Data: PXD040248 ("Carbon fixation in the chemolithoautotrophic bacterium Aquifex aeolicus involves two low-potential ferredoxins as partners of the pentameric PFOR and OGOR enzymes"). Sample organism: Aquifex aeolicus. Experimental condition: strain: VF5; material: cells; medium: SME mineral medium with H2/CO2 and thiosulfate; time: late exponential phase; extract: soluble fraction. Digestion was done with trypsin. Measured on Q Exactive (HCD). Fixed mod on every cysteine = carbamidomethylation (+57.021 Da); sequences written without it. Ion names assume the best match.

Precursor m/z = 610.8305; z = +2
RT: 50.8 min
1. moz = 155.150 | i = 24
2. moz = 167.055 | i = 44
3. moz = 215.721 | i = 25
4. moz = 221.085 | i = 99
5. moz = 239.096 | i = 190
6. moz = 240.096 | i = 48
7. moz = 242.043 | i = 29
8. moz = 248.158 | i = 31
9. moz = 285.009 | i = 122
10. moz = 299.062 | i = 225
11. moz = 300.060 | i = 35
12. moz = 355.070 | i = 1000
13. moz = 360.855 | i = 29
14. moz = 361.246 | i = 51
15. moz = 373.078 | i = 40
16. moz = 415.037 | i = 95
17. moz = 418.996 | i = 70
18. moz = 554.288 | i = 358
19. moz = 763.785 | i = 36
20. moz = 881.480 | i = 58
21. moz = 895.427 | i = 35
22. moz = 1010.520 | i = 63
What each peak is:
| m/z | ion |
|---|---|
| 248.158 | y2 +TK |
| 361.246 | y3 +I |
| 881.480 | y7 |
| 1010.520 | y8 +E |
| 554.288 | y9^2 +P |
Leading candidate: LPENYKDITK
Match confidence: 0.99
PTMs: none | Calculated mass: 1219.6449 Da | Precursor error: +1.3 ppm | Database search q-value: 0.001 | Source protein: Nicotinate phosphoribosyltransferase (aq_1056, O67155) | Residues: 405-414 | Taxon: Aquifex aeolicus